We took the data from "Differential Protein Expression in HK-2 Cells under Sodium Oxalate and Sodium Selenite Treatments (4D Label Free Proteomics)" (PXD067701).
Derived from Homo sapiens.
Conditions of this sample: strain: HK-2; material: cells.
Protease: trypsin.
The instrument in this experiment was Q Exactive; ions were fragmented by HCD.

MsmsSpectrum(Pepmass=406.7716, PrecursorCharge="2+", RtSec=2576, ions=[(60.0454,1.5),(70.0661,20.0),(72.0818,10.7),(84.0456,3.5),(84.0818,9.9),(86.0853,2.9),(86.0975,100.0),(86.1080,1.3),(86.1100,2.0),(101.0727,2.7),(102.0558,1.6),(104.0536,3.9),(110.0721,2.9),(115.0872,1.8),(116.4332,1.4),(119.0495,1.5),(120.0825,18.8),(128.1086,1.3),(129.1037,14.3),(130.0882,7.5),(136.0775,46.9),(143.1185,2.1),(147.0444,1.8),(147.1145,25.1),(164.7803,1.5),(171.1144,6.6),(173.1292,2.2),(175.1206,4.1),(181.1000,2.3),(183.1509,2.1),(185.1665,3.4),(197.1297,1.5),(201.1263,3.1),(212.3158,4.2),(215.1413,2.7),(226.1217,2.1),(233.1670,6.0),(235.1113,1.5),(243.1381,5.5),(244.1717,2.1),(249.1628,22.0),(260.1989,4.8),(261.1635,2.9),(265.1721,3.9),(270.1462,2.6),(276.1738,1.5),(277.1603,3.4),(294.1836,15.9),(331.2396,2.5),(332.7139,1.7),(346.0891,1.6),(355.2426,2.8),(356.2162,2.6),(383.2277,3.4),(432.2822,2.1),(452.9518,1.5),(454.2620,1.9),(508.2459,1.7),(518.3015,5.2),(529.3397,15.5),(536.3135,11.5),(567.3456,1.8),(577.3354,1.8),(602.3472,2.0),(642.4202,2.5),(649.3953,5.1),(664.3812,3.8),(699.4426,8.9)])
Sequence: LGLPTALK (confidence 99%)
PTMs: none; Formula: C38H69N9O10; Precursor error: +14.6 ppm; Share of listed intensity explained: 48%; Cleavages seen: 7 of 7; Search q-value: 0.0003; Source protein: mRNA turnover protein 4 homolog (MRTO4, Q9UKD2); Protein's organism: Homo sapiens; Residues whose order the peaks leave open: none
Peaks accounted for:
147.11 → y1+
260.20 → y2+
331.24 → y3+
432.28 → y4+
529.34 → y5+
265.17 → y5++
642.42 → y6+
699.44 → y7+
171.11 → b2+
129.10 → y1-H2O+
130.09 → y1-NH3+
143.12 → a2+
270.15 → PTA internal
70.07 → P immonium
84.08 → K-NH3 immonium
86.10 → L/I immonium